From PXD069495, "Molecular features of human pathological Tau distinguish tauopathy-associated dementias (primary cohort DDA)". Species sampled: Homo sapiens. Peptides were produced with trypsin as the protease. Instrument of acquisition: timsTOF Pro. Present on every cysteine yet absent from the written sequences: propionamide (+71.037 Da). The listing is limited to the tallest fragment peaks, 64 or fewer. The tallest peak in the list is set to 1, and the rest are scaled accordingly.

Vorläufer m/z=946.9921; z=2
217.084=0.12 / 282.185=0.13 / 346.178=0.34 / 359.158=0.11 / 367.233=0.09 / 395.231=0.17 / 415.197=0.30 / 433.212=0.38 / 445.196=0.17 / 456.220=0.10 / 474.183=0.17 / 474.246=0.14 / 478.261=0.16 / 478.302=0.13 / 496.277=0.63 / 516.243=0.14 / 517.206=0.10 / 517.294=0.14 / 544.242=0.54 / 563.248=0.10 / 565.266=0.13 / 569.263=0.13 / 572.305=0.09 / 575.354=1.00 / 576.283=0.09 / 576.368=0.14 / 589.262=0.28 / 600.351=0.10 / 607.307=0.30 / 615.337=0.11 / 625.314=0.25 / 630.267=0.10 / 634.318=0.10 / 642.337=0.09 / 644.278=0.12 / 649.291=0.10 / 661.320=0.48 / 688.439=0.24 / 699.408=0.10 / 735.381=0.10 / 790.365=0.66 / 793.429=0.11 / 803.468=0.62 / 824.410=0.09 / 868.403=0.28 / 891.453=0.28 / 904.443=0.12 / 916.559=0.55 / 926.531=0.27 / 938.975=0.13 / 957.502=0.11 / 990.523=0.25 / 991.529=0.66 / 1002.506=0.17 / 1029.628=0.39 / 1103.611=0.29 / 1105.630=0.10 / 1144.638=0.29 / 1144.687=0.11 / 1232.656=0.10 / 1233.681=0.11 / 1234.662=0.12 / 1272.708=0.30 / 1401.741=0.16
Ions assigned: y5 (517.294), y8 (891.453), y9 (990.523), y10 (1103.611), y11 (1232.656), b3 (346.178), b4 (433.212), b6 (661.320), b7 (790.365), b9 (1002.506), y7-CH4SO (699.408), y9-CH4SO (926.531), b4-H2O (415.197), b5-H2O (544.242)
Peptide candidates: {"[Formyl]-LGFSEVELVQM[Oxidation]VVDGVK": "40%"}
Measured neutral mass: 1891.970 Da